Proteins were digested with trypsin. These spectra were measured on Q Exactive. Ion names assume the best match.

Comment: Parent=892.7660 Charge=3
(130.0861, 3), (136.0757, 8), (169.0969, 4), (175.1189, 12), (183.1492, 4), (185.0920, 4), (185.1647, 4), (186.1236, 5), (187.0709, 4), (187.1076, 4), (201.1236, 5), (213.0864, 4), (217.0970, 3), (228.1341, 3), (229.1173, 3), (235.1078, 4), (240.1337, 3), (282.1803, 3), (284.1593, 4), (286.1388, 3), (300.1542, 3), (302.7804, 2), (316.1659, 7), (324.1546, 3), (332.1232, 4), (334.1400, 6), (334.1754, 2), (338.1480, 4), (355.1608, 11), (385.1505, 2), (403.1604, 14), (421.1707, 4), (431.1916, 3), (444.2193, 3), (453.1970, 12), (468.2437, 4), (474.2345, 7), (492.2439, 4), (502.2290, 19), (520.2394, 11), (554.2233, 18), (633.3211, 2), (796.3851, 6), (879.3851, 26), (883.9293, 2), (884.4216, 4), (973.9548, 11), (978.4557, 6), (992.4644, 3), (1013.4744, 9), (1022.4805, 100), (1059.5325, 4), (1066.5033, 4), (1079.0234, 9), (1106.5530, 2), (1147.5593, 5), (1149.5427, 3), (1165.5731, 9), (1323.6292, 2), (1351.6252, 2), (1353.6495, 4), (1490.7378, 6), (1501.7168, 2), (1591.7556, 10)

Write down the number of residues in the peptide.
Residues: 24.

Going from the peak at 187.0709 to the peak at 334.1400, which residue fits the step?
Spacing 147.0691 -> phenylalanine (F), residue mass 147.0684.

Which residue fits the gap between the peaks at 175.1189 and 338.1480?
With a residue mass of 163.0303, methionine (M) with dioxidation matches the gap of 163.0291.

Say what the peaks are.
* 175.1189 = y1
* 338.1480 = y2
* 554.2233 = y4
* 879.3851 = y7
* 978.4557 = y8
* 1106.5530 = y9
* 1591.7556 = y14
* 796.3851 = y14^2+
* 973.9548 = y17^2+
* 1022.4805 = y18^2+
* 1079.0234 = y19^2+
* 187.0709 = b2
* 334.1400 = b3
* 421.1707 = b4
* 520.2394 = b5
* 633.3211 = b6
* 431.1916 = y7-18^2+
* 1013.4744 = y18-18^2+
* 403.1604 = b4-18
* 502.2290 = b5-18
* 492.2439 = a5
* 169.0969 = int PA
* 187.1076 = int SV
* 201.1236 = int ID-28
* 217.0970 = int FS-18
* 229.1173 = int ID
* 235.1078 = int FS
* 316.1659 = int FSV-18
* 324.1546 = int PPE
* 334.1754 = int FSV
* 453.1970 = int PPEE

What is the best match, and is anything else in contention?
ADFSVIPPEEPATSEKVPIDSEM[Dioxidation]R
Conf.: 0.90

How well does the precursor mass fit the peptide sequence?
The calculated m/z equals 892.7618; accordingly, the error equals +4.7 ppm.

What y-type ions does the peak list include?
y1, y2, y4, y7, y8, y9, y14, y17, y18 and y19.

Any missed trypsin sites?
Yes, 1; the enzyme did not cut after K16.

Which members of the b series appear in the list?
b2, b3, b4, b5 and b6.